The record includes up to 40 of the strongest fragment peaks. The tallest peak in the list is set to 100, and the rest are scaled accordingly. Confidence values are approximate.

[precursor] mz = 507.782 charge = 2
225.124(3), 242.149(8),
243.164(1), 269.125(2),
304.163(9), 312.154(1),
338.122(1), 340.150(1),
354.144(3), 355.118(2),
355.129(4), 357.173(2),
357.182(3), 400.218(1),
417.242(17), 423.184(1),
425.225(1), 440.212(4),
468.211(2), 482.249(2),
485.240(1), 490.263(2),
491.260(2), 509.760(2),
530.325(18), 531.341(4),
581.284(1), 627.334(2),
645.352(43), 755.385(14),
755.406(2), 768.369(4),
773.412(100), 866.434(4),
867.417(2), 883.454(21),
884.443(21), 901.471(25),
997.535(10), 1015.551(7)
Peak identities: 225.124: b2-NH3, 242.149: b2, 304.163: y2, 357.173: int(QDL), 400.218: y3-NH3, 417.242: y3, 468.211: b4-NH3, 485.240: b4, 530.325: y4, 581.284: b5-NH3, 627.334: y5-H2O, 645.352: y5, 755.406: y6-H2O, 773.412: y6, 883.454: y7-H2O, 884.443: y7-NH3, 901.471: y7
Best candidate: LQQDLLER
ID confidence: 99%
Mods: none | Chemical formula: C43H75N13O15 | Calculated monoisotopic mass: 1013.5506 Da | Explained intensity: 78% | Backbone bonds with an ion: 6 of 7 | From protein: TatD-related deoxyribonuclease (Amuc_0822, B2UQC0) | Observed mass: 1013.549 Da

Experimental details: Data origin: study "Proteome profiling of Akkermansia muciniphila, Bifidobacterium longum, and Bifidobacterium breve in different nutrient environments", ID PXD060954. Sampled organism(s): Akkermansia muciniphila ATCC BAA-835. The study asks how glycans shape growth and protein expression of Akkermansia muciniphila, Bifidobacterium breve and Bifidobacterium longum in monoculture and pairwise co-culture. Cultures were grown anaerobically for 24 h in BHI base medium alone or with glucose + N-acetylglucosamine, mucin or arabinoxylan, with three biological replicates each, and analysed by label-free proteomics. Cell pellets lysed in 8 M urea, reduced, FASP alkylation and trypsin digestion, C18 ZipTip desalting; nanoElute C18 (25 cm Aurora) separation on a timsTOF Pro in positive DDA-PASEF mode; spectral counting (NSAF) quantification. enzyme=trypsin. The measurements were made on timsTOF Pro.